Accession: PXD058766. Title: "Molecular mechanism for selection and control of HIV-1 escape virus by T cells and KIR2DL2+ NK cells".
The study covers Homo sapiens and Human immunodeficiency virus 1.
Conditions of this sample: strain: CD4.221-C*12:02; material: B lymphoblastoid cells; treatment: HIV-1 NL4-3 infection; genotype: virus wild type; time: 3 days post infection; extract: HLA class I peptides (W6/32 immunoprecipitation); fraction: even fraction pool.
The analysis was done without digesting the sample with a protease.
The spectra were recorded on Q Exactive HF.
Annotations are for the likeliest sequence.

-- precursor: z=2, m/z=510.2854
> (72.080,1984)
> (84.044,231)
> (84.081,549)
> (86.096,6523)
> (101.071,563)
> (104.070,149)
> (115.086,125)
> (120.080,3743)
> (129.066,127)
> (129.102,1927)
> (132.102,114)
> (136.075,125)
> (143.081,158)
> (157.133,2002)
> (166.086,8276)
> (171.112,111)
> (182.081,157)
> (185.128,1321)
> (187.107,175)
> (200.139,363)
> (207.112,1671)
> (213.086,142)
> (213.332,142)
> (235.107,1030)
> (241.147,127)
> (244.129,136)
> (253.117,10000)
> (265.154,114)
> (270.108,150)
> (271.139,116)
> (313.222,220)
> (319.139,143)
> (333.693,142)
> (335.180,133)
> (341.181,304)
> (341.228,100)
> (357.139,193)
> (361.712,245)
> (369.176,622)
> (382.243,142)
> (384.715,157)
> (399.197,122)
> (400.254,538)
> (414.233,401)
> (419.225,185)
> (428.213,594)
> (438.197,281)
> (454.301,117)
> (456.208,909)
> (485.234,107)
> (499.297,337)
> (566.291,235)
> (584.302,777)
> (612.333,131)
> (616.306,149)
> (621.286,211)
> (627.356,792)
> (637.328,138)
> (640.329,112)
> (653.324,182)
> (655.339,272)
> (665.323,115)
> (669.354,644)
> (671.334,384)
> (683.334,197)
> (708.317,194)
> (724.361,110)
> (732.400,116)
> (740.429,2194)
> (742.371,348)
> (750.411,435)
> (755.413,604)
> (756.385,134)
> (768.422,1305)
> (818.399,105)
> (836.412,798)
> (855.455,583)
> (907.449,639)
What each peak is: 72.080 [imm. V], 84.044 [imm. Q-NH3], 86.096 [imm. L/I], 101.071 [imm. Q], 120.080 [imm. F], 166.086 [y1], 241.147 [b5-H2O++], 265.154 [y2], 341.228 [b3], 499.297 [b5], 627.356 [b6], 755.413 [b7]
Match: RAISAQQVF (fairly confident, 90%)
Precursor error: +0.3 ppm | Protein match: Enhancer of polycomb homolog 2 (EPC2, Q52LR7) | Location: 57-65 | Protein's organism: Homo sapiens | Neutral mass: 1018.556 Da | Order not fixed by the main ion series: R1-I3, S4-A5